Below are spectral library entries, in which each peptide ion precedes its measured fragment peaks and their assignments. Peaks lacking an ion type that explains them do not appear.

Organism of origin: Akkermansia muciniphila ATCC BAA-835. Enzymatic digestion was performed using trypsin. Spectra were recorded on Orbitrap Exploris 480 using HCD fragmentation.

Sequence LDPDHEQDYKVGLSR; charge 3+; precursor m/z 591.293
101.071	8	imm(Q)
110.071	20	imm(H)
136.076	18	imm(Y)
175.119	41	y1
201.123	24	a2
229.118	22	b2
330.213	13	y6(2+)
350.147	8	int(PDH)
411.745	41	y7(2+)
432.257	72	y4
479.188	9	int(PDHE)
515.255	100	y13(3+)
531.325	86	y5
553.597	12	y14(3+)
553.931	13	y14(3+) isotope
597.810	8	y10(2+)
659.419	16	y6
666.339	47	y11(2+)
722.274	44	int(PDHEQD)
723.852	23	y12(2+)
763.373	10	y13-H2O(2+)
772.379	79	y13(2+)
822.485	11	y7
829.891	14	y14(2+)
937.511	9	y8
950.386	14	b8
1065.568	13	y9
1194.610	10	y10
Reliability: almost certain